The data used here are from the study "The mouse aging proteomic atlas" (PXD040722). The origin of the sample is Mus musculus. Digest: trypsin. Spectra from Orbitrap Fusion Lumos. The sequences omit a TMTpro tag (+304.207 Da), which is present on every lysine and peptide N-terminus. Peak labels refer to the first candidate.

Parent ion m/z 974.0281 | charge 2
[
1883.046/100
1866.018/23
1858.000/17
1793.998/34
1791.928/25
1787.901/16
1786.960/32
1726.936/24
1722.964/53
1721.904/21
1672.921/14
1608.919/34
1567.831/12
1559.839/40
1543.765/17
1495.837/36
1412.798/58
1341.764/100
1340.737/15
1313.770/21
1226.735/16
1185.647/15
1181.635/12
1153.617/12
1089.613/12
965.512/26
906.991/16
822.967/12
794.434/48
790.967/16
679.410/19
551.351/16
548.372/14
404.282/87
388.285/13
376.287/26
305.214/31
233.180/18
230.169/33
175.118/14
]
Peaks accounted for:
1153.617  y8
1543.765  y11 +FQD
404.282  b1 +V
551.351  b2 +F
679.410  b3 +Q
794.434  b4 +D
1226.735  b5 +K
1341.764  b6 +D
1412.798  b7 +A
1559.839  b8 +M(+15.99)
1672.921  b9 +L
1786.960  b10 +N
1858.000  b11 +A
1089.613  y8-CH4SO
1495.837  b8-CH4SO
1608.919  b9-CH4SO
1722.964  b10-CH4SO
1793.998  b11-CH4SO
376.287  a1
1313.770  a6
965.512  prec-NH3++
305.214  whole tag
Shortlist:
  VFQDKDAM(+15.99)LNAA, very strong
Modified residues: oxidation on M8 | Formula: C73[13C]14H141N17[15N]4O26S | Precursor error: -0.6 ppm | Cleavages seen: 11 of 11 | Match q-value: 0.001 | Source protein: Delta(3,5)-Delta(2,4)-dienoyl-CoA isomerase, mitochondrial (Ech1, O35459) | Location: 245-256 | Organism: Mus musculus | Observed mass: 1946.042 Da | Specificity: one end was not made by the enzyme | Order not shown by the fragments: none